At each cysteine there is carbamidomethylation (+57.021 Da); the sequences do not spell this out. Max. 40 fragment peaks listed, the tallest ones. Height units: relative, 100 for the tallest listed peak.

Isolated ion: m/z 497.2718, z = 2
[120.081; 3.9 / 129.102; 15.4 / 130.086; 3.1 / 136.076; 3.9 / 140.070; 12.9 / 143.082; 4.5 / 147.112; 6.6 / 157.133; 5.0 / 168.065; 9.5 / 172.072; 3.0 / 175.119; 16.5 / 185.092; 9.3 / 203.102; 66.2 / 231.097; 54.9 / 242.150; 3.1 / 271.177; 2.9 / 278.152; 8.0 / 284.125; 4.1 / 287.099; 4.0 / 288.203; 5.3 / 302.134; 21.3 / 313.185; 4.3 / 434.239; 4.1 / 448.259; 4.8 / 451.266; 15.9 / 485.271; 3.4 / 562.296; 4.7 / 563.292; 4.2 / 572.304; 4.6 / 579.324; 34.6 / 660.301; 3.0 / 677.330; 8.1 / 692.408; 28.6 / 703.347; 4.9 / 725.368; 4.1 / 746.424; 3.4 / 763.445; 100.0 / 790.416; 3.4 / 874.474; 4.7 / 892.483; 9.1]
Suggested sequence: TEALQYIR
Chance of being right: 99%
PTMs: none; Intensity explained: 76%; Backbone bonds with an ion: 7 of 7; Protein: Complement component c3-1 (C3, F8R8R0); Position in protein: 1034-1041; Organism: Dicentrarchus labrax; Measured neutral mass: 992.529 Da
Peak annotations: y6 (763.445); a2 (203.102); b2 (231.097); y4 (579.324); y5 (692.408); b3 (302.134); y1 (175.119); y3 (451.266); y7 (892.483); y2 (288.203); y7-H2O (874.474); y4-NH3 (562.296); ALQ internal (313.185); y3-NH3 (434.239); b3-H2O (284.125); Y immonium (136.076); y6-NH3 (746.424); LQ internal (242.150); y2-NH3 (271.177)

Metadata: The sample under study is from Dicentrarchus labrax. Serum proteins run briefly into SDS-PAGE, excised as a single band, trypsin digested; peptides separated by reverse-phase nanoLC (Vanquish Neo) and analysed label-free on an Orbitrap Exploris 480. Enzyme: trypsin. Instrument = Orbitrap Exploris 480.